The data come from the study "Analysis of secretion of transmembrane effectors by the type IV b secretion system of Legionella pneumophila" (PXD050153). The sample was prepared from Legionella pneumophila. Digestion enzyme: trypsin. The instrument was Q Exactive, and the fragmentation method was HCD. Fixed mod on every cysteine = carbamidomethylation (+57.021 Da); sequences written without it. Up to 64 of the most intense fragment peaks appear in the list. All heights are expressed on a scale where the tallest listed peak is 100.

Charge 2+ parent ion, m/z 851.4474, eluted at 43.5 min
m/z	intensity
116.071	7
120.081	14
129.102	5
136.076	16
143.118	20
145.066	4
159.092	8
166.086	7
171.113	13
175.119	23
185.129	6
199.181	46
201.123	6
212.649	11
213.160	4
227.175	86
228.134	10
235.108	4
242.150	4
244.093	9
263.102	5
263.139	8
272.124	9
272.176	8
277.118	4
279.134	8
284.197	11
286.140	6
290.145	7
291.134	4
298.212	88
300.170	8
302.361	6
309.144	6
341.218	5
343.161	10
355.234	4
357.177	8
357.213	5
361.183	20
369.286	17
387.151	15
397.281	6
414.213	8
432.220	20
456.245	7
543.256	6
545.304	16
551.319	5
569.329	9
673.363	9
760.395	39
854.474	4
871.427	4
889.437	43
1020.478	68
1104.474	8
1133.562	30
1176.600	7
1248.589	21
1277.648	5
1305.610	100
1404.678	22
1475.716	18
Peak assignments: internal-AV-CO = 143.118, internal-AV = 171.113, y1 = 175.119, internal-LA = 185.129, a2 = 199.181, b2 = 227.175, internal-AVG = 228.134, internal-QL = 242.150, internal-VGD = 272.124, internal-LAV = 284.197, internal-GDL = 286.140, y2 = 290.145, b3 = 298.212, internal-LAVG = 341.218, internal-AVGD = 343.161, y3 = 361.183, a4 = 369.286, b4 = 397.281, y4-H2O = 414.213, y4 = 432.220, y5 = 545.304, b6-H2O = 551.319, b6 = 569.329, y6 = 673.363, y7 = 760.395, y8-H2O = 871.427, y8 = 889.437, y9 = 1020.478, y10 = 1133.562, y11 = 1248.589, y12 = 1305.610, y13 = 1404.678, y14 = 1475.716
Likeliest peptide: LLAVGDLMESQLAADR, 0.99
PTMs: none; Elemental formula: C72H124N20O25S; Monoisotopic mass: 1700.8767 Da; Intensity explained: 78%; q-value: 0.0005; Protein match: NADH-quinone oxidoreductase subunit I (nuoI, Q5ZRU6); Position in protein: 144-159; Observed mass: 1700.880 Da; Residues whose order the peaks leave open: none